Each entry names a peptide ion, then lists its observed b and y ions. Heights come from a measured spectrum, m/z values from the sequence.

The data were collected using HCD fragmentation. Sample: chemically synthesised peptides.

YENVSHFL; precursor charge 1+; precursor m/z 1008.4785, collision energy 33
279.17, 14 = y2
293.11, 33 = b2
407.16, 65 = b3
416.23, 100 = y3
503.26, 68 = y4
506.22, 19 = b4
593.26, 21 = b5
602.33, 11 = y5
716.37, 17 = y6
730.32, 74 = b6
845.42, 4 = y7
877.38, 64 = b7

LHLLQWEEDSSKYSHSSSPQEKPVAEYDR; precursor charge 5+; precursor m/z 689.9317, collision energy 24
175.12, 18 = y1
251.15, 100 = b2
364.23, 33 = b3
396.23, 9 = b6++
425.21, 57 = y7++
444.56, 8 = y11+++
453.21, 6 = y3
460.75, 11 = b7++
477.32, 13 = b4
489.26, 5 = y8++
582.79, 5 = b9++
605.38, 35 = b5
618.63, 6 = b15+++
647.64, 14 = b16+++
653.29, 29 = y5
666.33, 37 = y11++
676.65, 7 = b17+++
705.66, 11 = b18+++
709.85, 9 = y12++
732.35, 12 = y19+++
753.37, 20 = y13++
761.36, 15 = y20+++
780.70, 8 = b20+++
791.46, 18 = b6
796.88, 21 = y14++
823.72, 10 = b21+++
842.72, 48 = y22+++
849.41, 59 = y7
866.41, 17 = b22+++
885.73, 20 = y23+++
920.50, 13 = b7
947.76, 19 = y24+++

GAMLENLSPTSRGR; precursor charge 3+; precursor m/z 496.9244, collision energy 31
129.07, 4 = b2
175.12, 2 = y1
232.14, 1 = y2
260.11, 14 = b3
337.19, 6 = y6++
373.19, 2 = b4
380.71, 13 = y7++
437.25, 10 = y8++
494.27, 44 = y9++
502.23, 1 = b5
558.79, 100 = y10++
615.33, 82 = y11++
673.37, 3 = y6
680.85, 34 = y12++
716.37, 1 = y13++
729.36, 1 = b7
760.41, 1 = y7

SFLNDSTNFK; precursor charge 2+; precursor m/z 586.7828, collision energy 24
147.11, 5 = y1
235.11, 96 = b2
294.18, 6 = y2
348.19, 20 = b3
408.22, 5 = y3
413.19, 1 = y7++
462.23, 4 = b4
469.73, 38 = y8++
509.27, 6 = y4
543.27, 10 = y9++
577.26, 4 = b5
596.30, 19 = y5
664.29, 1 = b6
711.33, 31 = y6
765.34, 1 = b7
825.37, 94 = y7
879.38, 1 = b8
938.46, 100 = y8
1026.45, 1 = b9
1085.53, 1 = y9

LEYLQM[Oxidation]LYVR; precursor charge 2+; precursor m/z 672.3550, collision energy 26
175.12, 25 = y1
243.13, 100 = b2
274.19, 22 = y2
406.20, 61 = b3
413.22, 16 = y6++
437.25, 32 = y3
469.76, 13 = y7++
519.28, 15 = b4
550.33, 22 = y4
551.29, 97 = y8++
615.81, 8 = y9++
647.34, 6 = b5
697.37, 41 = y5
794.38, 5 = b6
825.43, 85 = y6
907.46, 4 = b7
938.51, 45 = y7
1070.52, 3 = b8
1101.58, 71 = y8
1169.59, 3 = b9
1230.62, 6 = y9

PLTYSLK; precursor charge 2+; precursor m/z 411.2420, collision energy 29
147.11, 30 = y1
211.14, 27 = b2
260.20, 16 = y2
312.19, 11 = b3
347.23, 30 = y3
475.26, 2 = b4
510.29, 18 = y4
562.29, 5 = b5
611.34, 100 = y5
675.37, 1 = b6
724.42, 68 = y6

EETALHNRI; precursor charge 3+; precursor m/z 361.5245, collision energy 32
132.10, 1 = y1
259.09, 1 = b2
270.16, 95 = y4++
288.20, 7 = y2
326.70, 28 = y5++
362.22, 21 = y6++
402.25, 53 = y3
412.74, 12 = y7++
477.26, 1 = y8++
539.30, 100 = y4
652.39, 33 = y5
723.43, 11 = y6
824.47, 1 = y7

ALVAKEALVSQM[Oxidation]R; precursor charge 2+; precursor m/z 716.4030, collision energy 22
185.13, 9 = b2
284.20, 42 = b3
355.23, 35 = b4
450.21, 15 = y3
537.24, 84 = y4
574.81, 49 = y10++
612.37, 46 = b6
624.34, 44 = y11++
636.31, 40 = y5
683.41, 38 = b7
749.40, 35 = y6
796.49, 37 = b8
820.43, 39 = y7
895.56, 71 = b9
949.48, 100 = y8
1077.57, 12 = y9
1148.61, 15 = y10

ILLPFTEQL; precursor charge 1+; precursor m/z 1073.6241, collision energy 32
132.10, 1 = y1
227.18, 30 = b2
260.16, 16 = y2
340.26, 6 = b3
389.20, 4 = y3
437.31, 4 = b4
490.25, 9 = y4
584.38, 2 = b5
637.32, 3 = y5
685.43, 3 = b6
734.37, 100 = y6
814.47, 3 = b7
847.46, 20 = y7
942.53, 3 = b8

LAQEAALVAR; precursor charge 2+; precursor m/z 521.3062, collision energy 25
175.12, 5 = y1
185.13, 35 = b2
246.16, 28 = y2
300.70, 2 = y6++
313.19, 30 = b3
345.22, 33 = y3
429.25, 96 = y8++
442.23, 18 = b4
458.31, 40 = y4
464.76, 31 = y9++
513.27, 16 = b5
529.35, 71 = y5
584.30, 10 = b6
600.38, 79 = y6
697.39, 6 = b7
729.43, 100 = y7
796.46, 4 = b8
857.48, 52 = y8
867.49, 2 = b9
928.52, 22 = y9

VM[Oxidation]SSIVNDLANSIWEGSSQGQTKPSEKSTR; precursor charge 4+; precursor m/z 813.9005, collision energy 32
175.12, 29 = y1
247.11, 30 = b2
276.17, 5 = y2
334.14, 12 = b3
363.20, 15 = y3
421.18, 9 = b4
491.29, 20 = y4
534.26, 27 = b5
609.83, 8 = y11++
620.34, 5 = y5
633.33, 14 = b6
707.37, 9 = y6
717.37, 8 = y13++
747.37, 8 = b7
760.89, 7 = y14++
789.40, 39 = y15++
804.42, 100 = y7
853.92, 26 = y16++
862.40, 37 = b8
932.52, 15 = y8
946.96, 28 = y17++
975.48, 5 = b9
1003.50, 7 = y18++
1033.56, 15 = y9
1046.52, 7 = b10
1218.64, 18 = y11

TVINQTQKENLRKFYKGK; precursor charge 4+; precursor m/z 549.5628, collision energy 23
147.11, 1 = y1
201.12, 14 = b2
204.13, 1 = y2
314.21, 1 = b3
495.29, 1 = y4
547.31, 1 = y13+++
590.00, 1 = y14+++
622.01, 1 = b15+++
628.01, 9 = y15+++
642.36, 1 = y5
664.71, 1 = b16+++
665.71, 100 = y16+++
698.73, 5 = y17+++
705.91, 1 = y11++
820.47, 1 = y13++
884.50, 1 = y14++